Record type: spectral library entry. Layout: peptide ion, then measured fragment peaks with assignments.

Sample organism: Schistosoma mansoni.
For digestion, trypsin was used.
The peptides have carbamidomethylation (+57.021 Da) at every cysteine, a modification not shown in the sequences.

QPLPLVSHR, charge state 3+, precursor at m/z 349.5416
86.097 [100.0%] = immonium L/I
399.209 [75.4%] = y3
498.278 [65.6%] = y4
183.149 [48.8%] = PL-CO internal
321.192 [48.3%] = b3-H2O
175.118 [46.5%] = y1
584.374 [38.1%]
611.362 [33.7%] = y5
503.332 [26.8%]
487.323 [25.5%]
708.415 [25.5%] = y6
208.108 [24.8%] = b2-H2O
211.144 [23.4%] = PL internal
181.097 [22.3%]
129.102 [21.7%]
147.113 [20.6%]
84.081 [20.6%]
531.328 [19.1%] = b5-H2O
185.092 [18.4%]
374.238 [17.7%]
312.177 [16.8%] = y2
209.092 [15.2%] = b2-NH3
110.071 [14.9%] = immonium H
228.134 [14.6%]
225.098 [14.0%] = SH internal
88.039 [13.7%]
260.196 [12.9%]
130.086 [12.4%]
664.364 [11.5%]
418.244 [10.8%] = b4-H2O
84.045 [10.2%] = immonium Q-NH3
325.187 [9.0%]
221.128 [7.9%]
120.081 [7.3%]
382.182 [7.2%] = y3-NH3
200.139 [6.8%]
357.213 [6.7%]
295.151 [6.6%] = y2-NH3
315.177 [6.3%]
155.081 [5.8%]
303.180 [5.3%]
481.253 [4.6%] = y4-NH3
291.133 [4.2%]
213.087 [4.1%]
185.165 [4.0%]
419.237 [3.9%]
180.113 [3.9%]
252.144 [3.6%]
480.267 [3.6%] = y4-H2O
136.076 [3.5%]
468.280 [3.3%]
101.071 [3.2%] = a1
341.221 [3.2%]
112.087 [3.0%] = immonium R-NH3
125.071 [2.8%]
244.165 [2.8%]
381.199 [2.7%] = y3-H2O
73.084 [2.7%]
364.176 [2.7%]
167.081 [2.5%]
208.071 [2.5%]
339.209 [2.5%]
249.122 [2.5%]
116.071 [2.5%]
P(correct): 0.99

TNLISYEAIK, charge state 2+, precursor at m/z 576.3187
216.098 [100.0%] = b2
86.097 [88.8%] = immonium L/I
149.023 [73.0%]
129.102 [32.3%] = y1-H2O
710.371 [31.4%] = y6
451.181 [30.7%] = SYEA internal
120.081 [25.4%]
129.066 [24.3%]
136.075 [24.2%] = immonium Y
147.112 [23.2%] = y1
380.144 [22.7%] = SYE internal
251.102 [20.8%]
284.159 [20.8%]
84.081 [18.7%] = immonium K-NH3
329.182 [16.5%] = b3
223.108 [16.0%]
331.233 [15.4%] = y3
175.119 [15.2%]
397.244 [14.2%]
110.071 [14.1%]
823.456 [13.9%] = y7
199.180 [13.7%]
157.097 [13.1%]
260.196 [12.6%] = y2
130.086 [12.3%] = y1-NH3
84.045 [12.1%] = immonium E-H2O
199.071 [12.0%] = b2-NH3
364.149 [11.5%] = YEA internal
973.540 [11.2%]
341.144 [10.9%]
564.265 [9.9%]
101.071 [9.7%]
188.102 [9.2%] = a2
1151.585 [9.2%]
399.270 [8.8%]
771.483 [8.6%]
936.538 [7.8%] = y8
183.112 [7.3%]
228.134 [7.1%]
87.056 [7.1%] = immonium N
623.335 [7.0%] = y5
181.061 [6.9%]
113.035 [6.8%]
460.276 [6.7%] = y4
293.112 [6.7%]
227.175 [6.7%]
151.028 [6.7%]
171.149 [6.5%]
201.087 [6.5%]
371.166 [6.3%]
102.055 [6.3%] = immonium E
172.071 [6.2%]
296.195 [5.9%]
643.389 [5.9%]
198.087 [5.8%] = b2-H2O
433.168 [5.5%]
157.133 [5.4%]
201.123 [5.4%]
288.203 [5.0%]
173.128 [4.9%]
530.305 [4.6%]
185.165 [4.5%]
546.251 [4.3%]
207.113 [4.2%]
P(correct): 0.99